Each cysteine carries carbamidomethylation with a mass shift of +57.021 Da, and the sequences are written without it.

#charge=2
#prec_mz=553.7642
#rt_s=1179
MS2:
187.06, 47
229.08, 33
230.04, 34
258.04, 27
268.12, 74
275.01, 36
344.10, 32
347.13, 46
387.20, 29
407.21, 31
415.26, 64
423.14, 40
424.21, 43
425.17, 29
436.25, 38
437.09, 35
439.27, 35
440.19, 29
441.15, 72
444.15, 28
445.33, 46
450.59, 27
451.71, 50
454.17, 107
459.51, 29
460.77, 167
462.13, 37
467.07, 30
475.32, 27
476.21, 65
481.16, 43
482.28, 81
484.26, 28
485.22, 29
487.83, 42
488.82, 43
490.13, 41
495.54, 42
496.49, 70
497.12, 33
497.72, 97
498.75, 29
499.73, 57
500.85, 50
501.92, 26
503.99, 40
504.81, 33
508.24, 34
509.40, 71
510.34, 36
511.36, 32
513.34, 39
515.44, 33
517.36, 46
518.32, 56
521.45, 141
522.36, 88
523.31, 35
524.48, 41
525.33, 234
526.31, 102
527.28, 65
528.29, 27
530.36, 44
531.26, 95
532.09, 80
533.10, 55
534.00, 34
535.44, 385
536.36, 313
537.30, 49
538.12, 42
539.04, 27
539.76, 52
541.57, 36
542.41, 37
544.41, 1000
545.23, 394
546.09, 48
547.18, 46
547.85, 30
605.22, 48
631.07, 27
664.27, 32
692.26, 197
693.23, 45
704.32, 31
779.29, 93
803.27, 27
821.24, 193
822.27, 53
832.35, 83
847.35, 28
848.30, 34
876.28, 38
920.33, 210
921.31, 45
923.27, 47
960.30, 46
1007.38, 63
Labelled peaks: y3 at 347.13, y4 at 476.21, y5 at 605.22, y6 at 692.26, y7 at 821.24, y8 at 920.33, y8²⁺ at 460.77, y9 at 1007.38, b2 at 187.06, b4 at 415.26, b9 at 960.30, b3-H2O at 268.12, b5-H2O at 484.26, a4 at 387.20, precursor-H2O²⁺ at 544.41, y6 M+1 at 693.23, y7 M+1 at 822.27, y8 M+1 at 921.31
Rank 1: VSVESEEAEK
Assignment confidence: 99%
Modified residues: none | Precursor error: -0.0 ppm | Backbone bonds with an ion: 8 of 9 | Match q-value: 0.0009 | Residues whose order the peaks leave open: A8-E9

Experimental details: Synthetic tryptic peptides representing human proteins were made in pools of about 1,000 peptides and measured by LC-MS/MS. Runs differ by peptide pool and by fragmentation method (HCD, CID, ETD, EThCD), to build a spectral library for deep-learning spectrum prediction. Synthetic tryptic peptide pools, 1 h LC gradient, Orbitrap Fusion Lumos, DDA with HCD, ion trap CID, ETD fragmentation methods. Experimental condition: run type: standard; material: synthetic tryptic peptide pool. Fragmentation = CID. Fragment tolerance: 0.5 m/z. These are synthetic peptides, not a digest.